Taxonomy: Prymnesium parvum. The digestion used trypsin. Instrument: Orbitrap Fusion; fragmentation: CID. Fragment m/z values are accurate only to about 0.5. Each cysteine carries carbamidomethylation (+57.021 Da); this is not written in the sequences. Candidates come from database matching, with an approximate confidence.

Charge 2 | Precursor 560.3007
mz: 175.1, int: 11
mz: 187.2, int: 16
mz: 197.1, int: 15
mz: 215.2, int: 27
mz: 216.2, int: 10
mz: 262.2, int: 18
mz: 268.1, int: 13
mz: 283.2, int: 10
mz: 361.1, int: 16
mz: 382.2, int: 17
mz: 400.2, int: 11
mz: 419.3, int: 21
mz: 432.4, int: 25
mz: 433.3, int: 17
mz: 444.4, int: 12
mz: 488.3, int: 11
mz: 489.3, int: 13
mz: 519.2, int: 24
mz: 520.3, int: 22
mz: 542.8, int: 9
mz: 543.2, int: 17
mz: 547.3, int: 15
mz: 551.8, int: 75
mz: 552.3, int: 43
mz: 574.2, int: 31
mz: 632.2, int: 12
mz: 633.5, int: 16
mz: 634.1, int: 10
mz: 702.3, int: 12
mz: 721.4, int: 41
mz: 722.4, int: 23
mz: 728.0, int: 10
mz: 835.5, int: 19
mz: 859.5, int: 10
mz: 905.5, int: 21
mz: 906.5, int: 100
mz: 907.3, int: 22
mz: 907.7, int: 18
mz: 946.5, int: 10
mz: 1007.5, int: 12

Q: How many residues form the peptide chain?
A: 11 residues.

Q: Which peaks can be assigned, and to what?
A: y_1 +R (175.1); y_2 +S (262.2); y_4 +GL (432.4); y_5 +S (519.2); y_9 (905.5); b_2 +IT (215.2); b_5 +ASD (488.3); b_2-H2O (197.1); b_3-H2O (268.1); a_2 (187.2)

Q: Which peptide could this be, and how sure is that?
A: ITASDLSGLSR, probability 99%

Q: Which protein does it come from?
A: ATP-dependent Clp protease proteolytic subunit (AB1Y20_018959, A0AB34JR81), residues 253 to 263.

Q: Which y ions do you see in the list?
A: y1, y2, y4, y5 and y9.

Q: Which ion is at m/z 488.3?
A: m/z 488.3 is labelled b_5, which refers to the first 5 residues (ITASD), charge 1+.